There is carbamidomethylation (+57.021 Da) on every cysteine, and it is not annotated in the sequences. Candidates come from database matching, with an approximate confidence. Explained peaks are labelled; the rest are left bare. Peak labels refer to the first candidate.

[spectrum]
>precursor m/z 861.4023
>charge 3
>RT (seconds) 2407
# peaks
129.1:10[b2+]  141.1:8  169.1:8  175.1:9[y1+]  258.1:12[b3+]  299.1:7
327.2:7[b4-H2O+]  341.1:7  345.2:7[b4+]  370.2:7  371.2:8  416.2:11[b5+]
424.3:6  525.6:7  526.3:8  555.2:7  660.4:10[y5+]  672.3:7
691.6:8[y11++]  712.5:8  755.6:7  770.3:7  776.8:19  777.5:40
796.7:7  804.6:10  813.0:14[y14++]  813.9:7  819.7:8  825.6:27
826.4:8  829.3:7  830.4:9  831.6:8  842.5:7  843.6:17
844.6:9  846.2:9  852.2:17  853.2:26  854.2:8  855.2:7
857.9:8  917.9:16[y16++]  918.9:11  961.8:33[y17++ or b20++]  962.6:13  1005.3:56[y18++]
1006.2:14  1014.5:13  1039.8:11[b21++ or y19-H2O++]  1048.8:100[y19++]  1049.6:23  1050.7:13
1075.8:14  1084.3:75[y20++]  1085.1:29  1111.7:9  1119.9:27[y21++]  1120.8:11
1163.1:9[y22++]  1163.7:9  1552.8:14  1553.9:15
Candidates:
* AGESAASSSLPGGESEDFKDRESLR (prob. 99%)
PTMs: none | Calculated mass: 2581.1892 Da | Error: -1.6 ppm | Backbone bonds with an ion: 11 of 24 | Protein's organism: Toxoplasma gondii | Neutral mass: 2581.185 Da | Order taken from the database: A1-G2, L10-P11, G12-E14, S15-D20, R21-L24

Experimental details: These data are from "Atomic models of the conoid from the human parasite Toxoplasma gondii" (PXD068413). Sample: Toxoplasma gondii. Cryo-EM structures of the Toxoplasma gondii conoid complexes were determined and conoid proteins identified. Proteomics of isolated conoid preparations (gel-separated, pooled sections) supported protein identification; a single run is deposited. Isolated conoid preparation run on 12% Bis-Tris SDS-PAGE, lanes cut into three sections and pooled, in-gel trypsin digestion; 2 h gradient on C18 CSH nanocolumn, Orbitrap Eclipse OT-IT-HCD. The enzyme used for digestion was trypsin. Acquisition was done on Orbitrap Eclipse. Expect fragment mass errors of up to 0.5 m/z.